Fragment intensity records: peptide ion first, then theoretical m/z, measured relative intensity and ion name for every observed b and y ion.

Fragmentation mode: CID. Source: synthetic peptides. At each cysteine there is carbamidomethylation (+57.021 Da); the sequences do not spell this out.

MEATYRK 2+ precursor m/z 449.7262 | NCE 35
147.113 (5) y1; 261.090 (37) b2; 284.166 (3) y4(2+); 303.214 (5) y2; 319.685 (21) y5(2+); 332.127 (13) b3; 384.206 (17) y6(2+); 433.175 (14) b4; 466.277 (15) y3; 567.325 (24) y4
596.238 (3) b5; 638.362 (100) y5; 752.340 (9) b6; 767.405 (17) y6

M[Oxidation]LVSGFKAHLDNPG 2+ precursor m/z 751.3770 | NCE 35
261.127 (9) b2; 287.135 (5) y3; 360.195 (20) b3; 362.175 (1) y7(2+); 402.162 (2) y4; 447.227 (3) b4; 494.258 (1) b9(2+); 504.249 (1) b5; 515.246 (4) y5; 528.267 (1) y10(2+)
550.800 (3) b10(2+); 571.783 (2) y11(2+); 608.313 (8) b11(2+); 621.317 (9) y12(2+); 651.317 (12) b6; 652.305 (11) y6; 665.335 (100) b12(2+); 713.861 (7) b13(2+); 723.342 (9) y7; 779.412 (5) b7
850.449 (7) b8; 851.437 (9) y8; 987.508 (11) b9; 998.505 (5) y9; 1055.527 (10) y10; 1100.592 (10) b10; 1142.559 (35) y11; 1215.619 (16) b11; 1241.627 (8) y12; 1329.662 (12) b12

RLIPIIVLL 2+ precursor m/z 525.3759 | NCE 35
245.186 (9) y2; 270.192 (1) b2; 297.210 (1) b5(2+); 344.254 (2) y3; 383.277 (1) b3; 403.287 (20) b7(2+); 457.338 (1) y4; 459.829 (100) b8(2+); 480.329 (6) b4; 593.413 (1) b5
667.475 (1) y6; 706.497 (4) b6; 805.566 (17) b7; 918.650 (5) b8

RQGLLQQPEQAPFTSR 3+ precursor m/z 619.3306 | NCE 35
175.119 (1) y1; 228.140 (1) b4(2+); 262.151 (3) y2; 284.682 (5) b5(2+); 285.167 (5) b2; 304.164 (14) y5(2+); 339.682 (8) y6(2+); 342.188 (1) b3; 348.711 (6) b6(2+); 363.199 (4) y3
412.741 (33) b7(2+); 455.272 (13) b4; 461.267 (3) b8(2+); 468.233 (1) y8(2+); 510.267 (4) y4; 516.759 (100) y9(2+); 525.788 (23) b9(2+); 568.357 (23) b5; 580.788 (27) y10(2+); 589.817 (24) b10(2+)
607.320 (78) y5; 644.818 (4) y11(2+); 673.862 (2) b12(2+); 678.357 (26) y6; 696.415 (25) b6; 701.360 (6) y12(2+); 747.397 (4) b13(2+); 757.902 (1) y13(2+); 786.412 (1) y14(2+); 797.920 (7) b14(2+)
806.416 (29) y7; 824.474 (77) b7; 841.436 (2) b15(2+); 850.442 (1) y15(2+); 921.526 (1) b8; 935.458 (4) y8; 1032.511 (57) y9; 1050.569 (3) b9; 1160.569 (3) y10; 1178.628 (1) b10
1249.665 (4) b11; 1288.628 (1) y11

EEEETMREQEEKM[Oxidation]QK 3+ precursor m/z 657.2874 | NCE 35
259.092 (15) b2; 275.655 (13) y4(2+); 340.176 (8) y5(2+); 388.135 (3) b3; 404.697 (2) y6(2+); 422.207 (9) y3; 453.187 (2) b7(2+); 468.726 (15) y7(2+); 517.178 (3) b4; 533.248 (5) y8(2+)
550.302 (17) y4; 581.738 (1) b9(2+); 618.225 (6) b5; 676.818 (36) y10(2+); 679.344 (13) y5; 710.780 (6) b11(2+); 727.342 (95) y11(2+); 749.266 (1) b6; 774.828 (7) b12(2+); 791.864 (57) y12(2+)
808.387 (15) y6; 848.345 (9) b13(2+); 856.385 (100) y13(2+); 905.367 (3) b7; 912.375 (30) b14(2+); 920.906 (4) y14(2+); 936.445 (2) y7; 1034.410 (5) b8; 1065.488 (2) y8; 1162.468 (1) b9
1221.589 (1) y9; 1291.511 (2) b10; 1352.630 (1) y10; 1420.553 (2) b11; 1548.648 (1) b12; 1695.684 (1) b13

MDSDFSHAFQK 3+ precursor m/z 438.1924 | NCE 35
138.089 (1) y2(2+); 147.113 (1) y1; 247.075 (7) b2; 247.142 (7) y4(2+); 275.171 (1) y2; 315.672 (3) y5(2+); 334.107 (1) b3; 359.188 (1) y6(2+); 410.650 (2) b7(2+); 422.240 (21) y3
432.722 (3) y7(2+); 446.169 (1) b8(2+); 449.134 (1) b4; 490.235 (3) y8(2+); 493.277 (2) y4; 519.703 (1) b9(2+); 533.751 (56) y9(2+); 583.732 (6) b10(2+); 591.265 (100) y10(2+); 596.202 (1) b5
630.336 (1) y5; 683.234 (1) b6; 717.368 (1) y6; 820.293 (1) b7; 864.436 (1) y7; 891.330 (1) b8; 979.463 (1) y8; 1038.399 (1) b9

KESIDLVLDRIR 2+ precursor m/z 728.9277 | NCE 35
258.145 (4) b2; 288.203 (18) y2; 345.177 (3) b3; 386.245 (2) y6(2+); 393.224 (1) b7(2+); 442.787 (34) y7(2+); 444.304 (72) y3; 458.261 (4) b4; 500.301 (6) y8(2+); 507.279 (1) b9(2+)
556.843 (7) y9(2+); 559.331 (4) y4; 573.288 (51) b5; 585.330 (4) b10(2+); 600.359 (100) y10(2+); 641.872 (7) b11(2+); 664.880 (17) y11(2+); 672.415 (9) y5; 686.372 (11) b6; 771.484 (4) y6
785.440 (12) b7; 884.568 (56) y7; 898.524 (7) b8; 999.595 (6) y8; 1013.551 (68) b9; 1112.679 (1) y9; 1169.652 (8) b10; 1199.711 (3) y10; 1282.737 (13) b11; 1328.753 (1) y11

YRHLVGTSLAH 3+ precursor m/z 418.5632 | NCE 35
156.077 (18) y1; 170.603 (1) y3(2+); 214.119 (1) y4(2+); 227.114 (4) y2; 229.119 (3) b3(2+); 264.642 (1) y5(2+); 285.661 (38) b4(2+); 293.153 (1) y6(2+); 320.172 (2) b2; 335.195 (86) b5(2+)
340.198 (4) y3; 342.687 (4) y7(2+); 363.706 (15) b6(2+); 399.229 (2) y8(2+); 427.230 (9) y4; 457.231 (43) b3; 467.759 (2) y9(2+); 514.288 (11) b9(2+); 528.278 (10) y5; 545.809 (1) y10(2+)
549.806 (26) b10(2+); 570.315 (45) b4; 585.299 (100) y6; 669.383 (5) b5; 684.367 (15) y7; 726.405 (2) b6; 797.452 (1) y8; 827.452 (1) b7; 914.484 (1) b8; 1027.568 (1) b9